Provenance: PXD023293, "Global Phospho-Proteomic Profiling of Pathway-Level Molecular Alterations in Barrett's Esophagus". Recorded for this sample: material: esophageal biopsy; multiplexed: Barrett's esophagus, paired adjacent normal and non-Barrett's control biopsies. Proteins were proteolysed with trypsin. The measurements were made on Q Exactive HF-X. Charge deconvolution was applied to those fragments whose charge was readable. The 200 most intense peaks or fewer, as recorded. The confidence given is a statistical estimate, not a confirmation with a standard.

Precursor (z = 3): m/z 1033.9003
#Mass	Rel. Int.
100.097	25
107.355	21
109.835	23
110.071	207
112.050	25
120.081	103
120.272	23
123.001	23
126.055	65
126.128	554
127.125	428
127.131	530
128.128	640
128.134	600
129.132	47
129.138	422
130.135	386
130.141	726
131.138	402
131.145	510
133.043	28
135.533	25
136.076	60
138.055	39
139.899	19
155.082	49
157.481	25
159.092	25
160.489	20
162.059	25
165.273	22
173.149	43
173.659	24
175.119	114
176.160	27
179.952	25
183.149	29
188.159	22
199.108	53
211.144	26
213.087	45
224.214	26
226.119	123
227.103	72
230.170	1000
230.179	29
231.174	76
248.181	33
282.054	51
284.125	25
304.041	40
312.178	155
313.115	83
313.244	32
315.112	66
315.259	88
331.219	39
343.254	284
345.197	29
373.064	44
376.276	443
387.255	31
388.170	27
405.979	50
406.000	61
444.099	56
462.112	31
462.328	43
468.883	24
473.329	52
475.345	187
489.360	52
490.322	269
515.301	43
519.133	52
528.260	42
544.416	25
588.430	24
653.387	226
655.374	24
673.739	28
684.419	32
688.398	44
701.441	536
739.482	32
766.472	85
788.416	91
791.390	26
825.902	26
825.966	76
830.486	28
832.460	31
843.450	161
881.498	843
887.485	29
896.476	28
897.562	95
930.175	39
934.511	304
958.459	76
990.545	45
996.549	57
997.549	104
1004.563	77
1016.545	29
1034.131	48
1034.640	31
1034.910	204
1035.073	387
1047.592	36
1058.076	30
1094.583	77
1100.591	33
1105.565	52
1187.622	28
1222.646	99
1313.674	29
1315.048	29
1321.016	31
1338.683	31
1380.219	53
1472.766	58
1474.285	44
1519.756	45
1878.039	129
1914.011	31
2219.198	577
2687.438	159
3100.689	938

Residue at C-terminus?
Lysine, written K.

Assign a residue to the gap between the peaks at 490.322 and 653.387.
With a residue mass of 163.063, tyrosine (Y) matches the gap of 163.065.

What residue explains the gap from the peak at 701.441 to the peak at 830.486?
The separation is 129.045, consistent with glutamate (E) at residue mass 129.043.

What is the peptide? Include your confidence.
[TMT6plex]-LFYLDPDAQK[TMT6plex]LDFSSAEPEVK[TMT6plex]
P(correct): 99%
Next best: nothing close

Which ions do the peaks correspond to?
230.17 is whole tag | 881.50 is b5 | 130.14 is tag reporter | 128.13 is tag reporter | 128.13 is tag reporter | 2219.20 is y16 | 126.13 is tag reporter | 701.44 is y4 | 127.13 is tag reporter | 131.15 is tag reporter | 376.28 is y1 | 127.13 is tag reporter | 129.14 is tag reporter | 131.14 is tag reporter | 130.14 is tag reporter | 343.25 is b1 | 490.32 is b2 | 653.39 is b3 | 475.35 is y2 | 1878.04 is b12 | 120.08 is Imm-F | 1222.65 is y9 | 315.26 is a1 | 766.47 is b4 | 231.17 is whole tag isotope | 136.08 is Imm-Y | 129.13 is tag reporter | 462.33 is a2 | 684.42 is y4-NH3 | 830.49 is y5 | 284.13 is int PDA

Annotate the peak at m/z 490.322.
Ion: b2. m/z: 490.322. Corresponds to the first 2 residues (LF), charge 1+.

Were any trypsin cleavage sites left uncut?
Yes: after K10 (1 in all).